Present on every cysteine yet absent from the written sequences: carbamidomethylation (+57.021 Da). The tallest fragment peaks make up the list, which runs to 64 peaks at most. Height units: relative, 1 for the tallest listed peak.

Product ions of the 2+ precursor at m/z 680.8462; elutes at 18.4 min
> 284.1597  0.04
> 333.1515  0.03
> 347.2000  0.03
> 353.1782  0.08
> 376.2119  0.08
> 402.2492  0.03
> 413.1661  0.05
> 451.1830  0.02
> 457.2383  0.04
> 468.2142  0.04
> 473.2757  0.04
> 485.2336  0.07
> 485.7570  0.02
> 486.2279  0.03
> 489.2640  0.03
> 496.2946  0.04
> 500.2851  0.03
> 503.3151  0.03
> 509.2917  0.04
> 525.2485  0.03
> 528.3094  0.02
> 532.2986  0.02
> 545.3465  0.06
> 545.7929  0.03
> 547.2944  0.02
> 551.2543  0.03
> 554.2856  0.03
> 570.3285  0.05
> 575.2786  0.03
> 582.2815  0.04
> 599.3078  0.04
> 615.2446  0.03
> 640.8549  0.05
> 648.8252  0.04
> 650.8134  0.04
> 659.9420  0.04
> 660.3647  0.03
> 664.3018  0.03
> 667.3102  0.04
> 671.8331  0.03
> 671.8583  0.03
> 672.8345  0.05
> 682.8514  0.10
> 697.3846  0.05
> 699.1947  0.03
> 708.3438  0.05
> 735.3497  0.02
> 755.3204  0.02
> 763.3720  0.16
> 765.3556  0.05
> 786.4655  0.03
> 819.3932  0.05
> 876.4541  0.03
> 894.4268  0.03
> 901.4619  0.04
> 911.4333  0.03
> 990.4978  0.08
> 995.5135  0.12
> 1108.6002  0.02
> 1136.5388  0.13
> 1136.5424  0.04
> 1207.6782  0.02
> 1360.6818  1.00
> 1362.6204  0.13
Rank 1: PSVSNIVGEMTAR, very high
Mods: none | Explained intensity: 43% | Source protein: Transcriptional regulator, MarR family with acetyltransferase activity (Amuc_0834, B2UQD2) | Protein positions: 69-81 | Observed mass: 1359.678 Da | Peptide ends: one end was not made by the enzyme | Order taken from the database: P1-V3, G8-M10, T11-R13
Fragment matches: b(3) 284.16 | y(3) 347.20 | b(4)-H2O 353.18 | a(5) 457.24 | b(5) 485.23 | y(6) 664.30 | precursor-H2O^2 671.83 | b(7) 697.38 | y(7) 763.37 | y(8) 876.45 | y(9) 990.50 | precursor 1360.68

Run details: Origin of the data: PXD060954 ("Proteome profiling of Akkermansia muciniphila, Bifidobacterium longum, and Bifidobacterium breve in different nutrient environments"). The biological source of the sample is Akkermansia muciniphila ATCC BAA-835. Enzyme used for proteolysis: trypsin. The peptides were measured on timsTOF Pro.